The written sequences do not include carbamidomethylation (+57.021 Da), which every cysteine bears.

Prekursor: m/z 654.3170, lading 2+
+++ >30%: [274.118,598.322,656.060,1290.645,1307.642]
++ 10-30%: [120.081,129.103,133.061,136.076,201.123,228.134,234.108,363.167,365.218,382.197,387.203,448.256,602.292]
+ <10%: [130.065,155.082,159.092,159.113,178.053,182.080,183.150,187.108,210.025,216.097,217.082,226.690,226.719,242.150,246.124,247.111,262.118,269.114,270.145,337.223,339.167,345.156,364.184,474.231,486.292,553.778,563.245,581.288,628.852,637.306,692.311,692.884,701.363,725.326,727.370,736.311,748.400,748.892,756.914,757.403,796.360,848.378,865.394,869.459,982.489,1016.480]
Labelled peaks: 133.061 is y1 +N; 234.108 is y2 +T; 598.322 is y6; 727.370 is y7 +E; 262.118 is b2 +FN; 363.167 is b3 +T; 216.097 is y2-H2O; 217.082 is y2-NH3; 581.288 is y6-NH3; 345.156 is b3-H2O; 692.311 is b6-H2O; 365.218 is internal PGPI; 120.081 is immonium F
First choice: FNTFAEPGPITN (very high)
Elemental formula: C60H86N14O19
Backbone bonds with an ion: 6 of 11
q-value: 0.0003
Taxon: Homo sapiens
Precursor neutral mass: 1306.619 Da

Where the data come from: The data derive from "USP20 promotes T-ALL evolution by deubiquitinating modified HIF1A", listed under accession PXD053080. Sample source (organism): Homo sapiens. Sample conditions: material: cell lysate immunoprecipitate; genotype: USP20-Flag overexpression; treatment: anti-Flag (USP20-Flag) pull-down. The protein sample was treated with trypsin for digestion. MS instrument: Orbitrap Exploris 480. The peak lists were processed by MaxQuant, which moves fragments of known charge to their 1+ m/z.